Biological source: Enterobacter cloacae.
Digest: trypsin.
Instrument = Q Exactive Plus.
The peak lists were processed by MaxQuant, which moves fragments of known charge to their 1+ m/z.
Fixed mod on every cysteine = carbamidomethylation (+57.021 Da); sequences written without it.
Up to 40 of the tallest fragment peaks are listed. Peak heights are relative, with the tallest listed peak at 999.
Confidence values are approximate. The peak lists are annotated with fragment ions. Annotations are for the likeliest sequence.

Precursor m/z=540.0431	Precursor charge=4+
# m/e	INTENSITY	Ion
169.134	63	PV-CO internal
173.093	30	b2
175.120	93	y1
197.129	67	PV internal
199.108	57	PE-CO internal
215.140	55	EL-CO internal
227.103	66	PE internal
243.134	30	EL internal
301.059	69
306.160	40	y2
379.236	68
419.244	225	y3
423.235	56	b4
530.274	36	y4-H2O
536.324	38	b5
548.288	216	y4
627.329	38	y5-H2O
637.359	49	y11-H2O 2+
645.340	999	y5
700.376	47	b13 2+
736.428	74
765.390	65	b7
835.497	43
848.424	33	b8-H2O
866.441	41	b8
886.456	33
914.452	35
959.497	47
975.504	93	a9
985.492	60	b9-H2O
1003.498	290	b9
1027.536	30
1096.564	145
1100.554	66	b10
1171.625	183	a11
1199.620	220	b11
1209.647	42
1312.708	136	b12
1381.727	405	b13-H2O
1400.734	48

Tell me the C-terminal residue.
Arginine, i.e. R.

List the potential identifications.
- TAIHLNDTHPVLSIPELMR: 0.99

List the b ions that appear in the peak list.
b2, b4, b5, b7, b8, b9, b10, b11, b12 and b13.

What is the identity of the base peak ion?
That peak, m/z 645.340, is y5: the last 5 residues (PELMR), charge 1+.

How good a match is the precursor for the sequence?
With a calculated m/z of 540.0426, the error comes to +1.0 ppm.

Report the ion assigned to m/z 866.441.
m/z 866.441, ion b8, the first 8 residues (TAIHLNDT), charge 1+.